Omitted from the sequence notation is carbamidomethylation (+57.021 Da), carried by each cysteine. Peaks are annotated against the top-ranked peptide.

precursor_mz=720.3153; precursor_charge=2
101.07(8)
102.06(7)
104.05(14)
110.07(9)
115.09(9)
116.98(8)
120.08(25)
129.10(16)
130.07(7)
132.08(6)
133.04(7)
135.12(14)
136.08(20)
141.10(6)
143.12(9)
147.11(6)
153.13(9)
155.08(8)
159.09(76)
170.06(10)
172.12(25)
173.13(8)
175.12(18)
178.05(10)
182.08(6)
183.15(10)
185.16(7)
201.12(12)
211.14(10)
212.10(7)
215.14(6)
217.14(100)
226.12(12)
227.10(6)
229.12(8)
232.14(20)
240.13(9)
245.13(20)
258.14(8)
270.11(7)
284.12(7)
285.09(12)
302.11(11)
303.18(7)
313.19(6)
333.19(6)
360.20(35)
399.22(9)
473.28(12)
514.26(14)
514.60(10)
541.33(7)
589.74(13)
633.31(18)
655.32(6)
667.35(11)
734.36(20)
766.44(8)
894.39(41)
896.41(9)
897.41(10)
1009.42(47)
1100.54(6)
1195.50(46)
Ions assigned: a2 = 217.14; immonium W = 159.09; y9 = 1009.42; y10 = 1195.50; y8 = 894.39; y4 = 360.20; b2 = 245.13; y7 = 734.36; y2 = 232.14; y1 = 175.12; y6 = 633.31; immonium M = 104.05; y10-NH3^2+ = 589.74; y5 = 473.28; int WD = 302.11; immonium C(cam) = 133.04; y3 = 303.18
First choice: MIWDCTCIGAGR
Estimated confidence: 99%
Modified residues: only the fixed ones; Chemical formula: C59H94N18O18S3; Calculated monoisotopic mass: 1438.6156 Da; Share of listed intensity explained: 53%; Protein match: Fibronectin (Fn1, P11276); Measured neutral mass: 1438.616 Da; Peptide ends: one end was not made by the enzyme; Residues the ladder does not order: M1-I2

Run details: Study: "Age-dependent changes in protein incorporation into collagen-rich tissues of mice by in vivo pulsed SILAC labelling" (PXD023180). In terms of species, the sample is from Mus musculus. Experimental condition: treatment: pulsed SILAC heavy lysine diet. The digest was prepared with trypsin. The data were collected using HCD fragmentation.